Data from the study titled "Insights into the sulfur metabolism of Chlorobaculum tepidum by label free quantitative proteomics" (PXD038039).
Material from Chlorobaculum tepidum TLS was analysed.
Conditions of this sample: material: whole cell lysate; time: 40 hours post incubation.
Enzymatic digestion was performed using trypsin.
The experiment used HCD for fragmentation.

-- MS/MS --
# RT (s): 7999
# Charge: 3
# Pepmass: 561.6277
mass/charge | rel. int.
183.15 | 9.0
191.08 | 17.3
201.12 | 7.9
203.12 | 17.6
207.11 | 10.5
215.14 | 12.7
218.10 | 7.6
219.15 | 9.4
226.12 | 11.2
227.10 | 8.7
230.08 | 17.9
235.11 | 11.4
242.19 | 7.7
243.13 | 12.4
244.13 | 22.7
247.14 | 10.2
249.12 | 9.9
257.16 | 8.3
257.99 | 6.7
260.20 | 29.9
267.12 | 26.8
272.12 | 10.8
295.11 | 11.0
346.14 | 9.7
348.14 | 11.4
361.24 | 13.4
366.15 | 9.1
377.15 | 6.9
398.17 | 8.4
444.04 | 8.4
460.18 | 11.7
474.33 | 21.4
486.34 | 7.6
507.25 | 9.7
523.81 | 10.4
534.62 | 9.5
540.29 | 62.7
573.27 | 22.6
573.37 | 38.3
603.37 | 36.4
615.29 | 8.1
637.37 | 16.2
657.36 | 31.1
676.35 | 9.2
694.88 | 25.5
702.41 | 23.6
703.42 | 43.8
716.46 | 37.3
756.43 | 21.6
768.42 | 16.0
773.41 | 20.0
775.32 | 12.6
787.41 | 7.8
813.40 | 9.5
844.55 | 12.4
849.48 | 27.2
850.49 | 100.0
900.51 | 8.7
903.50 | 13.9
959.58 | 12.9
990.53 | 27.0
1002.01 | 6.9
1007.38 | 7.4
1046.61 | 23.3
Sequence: M(ox)FDNLSDKLELTLK
Est. probability: 0.99
Theoretical neutral mass: 1681.8597 Da
Share of listed intensity explained: 36%
Cleavages seen: 11 of 13
From protein: Signal recognition particle protein (ffh, Q8KD87)
Protein positions: 1-14
Observed mass: 1681.861 Da
Residues whose order the peaks leave open: N4-L5, L13-K14
Assignments: 540.29 [precursor-CH4SO(3+)] | 716.46 [y6] | 603.37 [y5] | 260.20 [y2] | 267.12 [a2] | 694.88 [y12(2+)] | 1046.61 [y9] | 474.33 [y4] | 637.37 [y11(2+)] | 768.42 [y13(2+)] | 361.24 [y3] | 959.58 [y8] | 775.32 [b7-CH4SO] | 844.55 [y7] | 460.18 [b4-CH4SO] | 295.11 [b2] | 523.81 [y9(2+)] | 346.14 [b3-CH4SO] | 242.19 [y2-H2O] | 377.15 [FDN internal]